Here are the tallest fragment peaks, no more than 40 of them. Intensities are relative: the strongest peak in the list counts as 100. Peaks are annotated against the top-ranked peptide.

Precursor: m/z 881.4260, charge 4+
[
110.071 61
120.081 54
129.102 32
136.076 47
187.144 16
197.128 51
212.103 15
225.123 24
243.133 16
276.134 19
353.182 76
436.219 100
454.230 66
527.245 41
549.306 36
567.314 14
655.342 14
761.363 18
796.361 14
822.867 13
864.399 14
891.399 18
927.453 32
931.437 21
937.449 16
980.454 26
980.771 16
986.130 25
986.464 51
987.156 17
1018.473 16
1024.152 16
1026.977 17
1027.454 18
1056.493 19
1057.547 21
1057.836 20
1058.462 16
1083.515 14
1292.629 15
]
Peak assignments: 527.245 y4, 655.342 y5, 927.453 y8, 1056.493 y9, 822.867 y14++, 891.399 y15++, 1026.977 y18++, 1083.515 y19++, 986.130 y25+++, 225.123 b2, 353.182 b3, 454.230 b4, 567.314 b5, 243.133 y2-H2O, 436.219 b4-H2O, 549.306 b5-H2O, 197.128 a2, 276.134 int FQ, 110.071 immonium H, 120.081 immonium F, 986.464 y25+++ iso1
Match: [-17.0265]-QLQTLFQEEKELGTLHTEETQEGSQKHEEL (good)
PTMs: cyclisation to pyroglutamate on the N-terminus
Molecular formula: C151H236N40O57
Mass error: -1.4 ppm
Explained intensity: 67%
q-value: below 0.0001
Source protein: UDP-glucose:glycoprotein glucosyltransferase 1 (Uggt1, Q6P5E4)
Protein positions: 1522-1551
Organism: Mus musculus
Neutral mass: 3521.675 Da

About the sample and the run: This one is from Mus musculus. The protein sample was treated with trypsin for digestion. For these measurements the instrument was Orbitrap Exploris 480 and fragmentation was done by HCD.